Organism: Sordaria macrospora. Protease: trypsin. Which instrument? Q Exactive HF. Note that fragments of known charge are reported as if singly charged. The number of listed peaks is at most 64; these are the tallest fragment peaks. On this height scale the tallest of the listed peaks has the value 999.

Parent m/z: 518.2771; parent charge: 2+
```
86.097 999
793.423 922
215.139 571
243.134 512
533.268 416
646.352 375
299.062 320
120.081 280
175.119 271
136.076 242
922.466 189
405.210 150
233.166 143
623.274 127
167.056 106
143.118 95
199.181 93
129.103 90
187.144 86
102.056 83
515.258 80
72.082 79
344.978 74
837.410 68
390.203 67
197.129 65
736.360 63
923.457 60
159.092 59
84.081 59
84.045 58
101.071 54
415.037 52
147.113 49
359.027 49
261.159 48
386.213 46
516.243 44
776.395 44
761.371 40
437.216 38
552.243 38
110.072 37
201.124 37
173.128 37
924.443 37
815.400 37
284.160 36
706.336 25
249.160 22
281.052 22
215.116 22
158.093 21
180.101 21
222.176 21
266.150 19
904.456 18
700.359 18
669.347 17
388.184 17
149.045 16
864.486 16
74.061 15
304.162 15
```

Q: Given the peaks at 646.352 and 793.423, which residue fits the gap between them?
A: The gap equals 147.071 and corresponds to phenylalanine (F), which has a residue mass of 147.068.

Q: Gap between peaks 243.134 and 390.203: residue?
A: The gap equals 147.069 and corresponds to phenylalanine (F), which has a residue mass of 147.068.

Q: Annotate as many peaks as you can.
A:
175.12 → y1
304.16 → y2
405.21 → y3
533.27 → y4
646.35 → y5
793.42 → y6
922.47 → y7
243.13 → b2
390.20 → b3
158.09 → y1-NH3
388.18 → y3-NH3
515.26 → y4-H2O
516.24 → y4-NH3
776.40 → y6-NH3
904.46 → y7-H2O
215.14 → a2
233.17 → int. FL-CO
261.16 → int. FL
74.06 → imm T
84.05 → imm E-H2O
86.10 → imm L/I
101.07 → imm Q
102.06 → imm E
120.08 → imm F

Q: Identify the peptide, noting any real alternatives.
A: LEFLQTER, confident, 99%

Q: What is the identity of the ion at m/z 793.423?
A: The ion y6 accounts for m/z 793.423: the last 6 residues (FLQTER), charge 1+.